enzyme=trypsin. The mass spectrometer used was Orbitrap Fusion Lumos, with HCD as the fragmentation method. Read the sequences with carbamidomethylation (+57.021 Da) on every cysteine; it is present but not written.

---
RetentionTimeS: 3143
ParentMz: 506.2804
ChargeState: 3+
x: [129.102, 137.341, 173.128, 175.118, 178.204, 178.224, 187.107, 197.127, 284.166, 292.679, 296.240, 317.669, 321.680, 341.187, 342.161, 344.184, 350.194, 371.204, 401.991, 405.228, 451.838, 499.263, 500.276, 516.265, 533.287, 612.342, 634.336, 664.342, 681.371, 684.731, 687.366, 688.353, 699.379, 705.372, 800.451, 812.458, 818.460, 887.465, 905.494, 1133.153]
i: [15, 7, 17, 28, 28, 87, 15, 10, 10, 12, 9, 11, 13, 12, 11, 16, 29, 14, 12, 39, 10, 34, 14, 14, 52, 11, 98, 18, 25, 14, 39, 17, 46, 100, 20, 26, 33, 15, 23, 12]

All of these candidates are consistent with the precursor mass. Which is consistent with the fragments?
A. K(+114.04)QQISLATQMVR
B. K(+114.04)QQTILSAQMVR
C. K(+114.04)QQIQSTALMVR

Choose A, K(+114.04)QQISLATQMVR.

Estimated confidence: confident, 99%
Identified fragments:
  175.118 y1
  405.228 y3
  533.287 y4
  634.336 y5
  317.669 y5++
  705.372 y6
  818.460 y7
  905.494 y8
  371.204 b2
  499.263 b3
  612.342 b4
  699.379 b5
  350.194 b5++
  812.458 b6
  516.265 y4-NH3
  687.366 y6-H2O
  688.353 y6-NH3
  344.184 y6-H2O++
  800.451 y7-H2O
  887.465 y8-H2O
  681.371 b5-H2O
  341.187 b5-H2O++
  500.276 precursor-H2O+++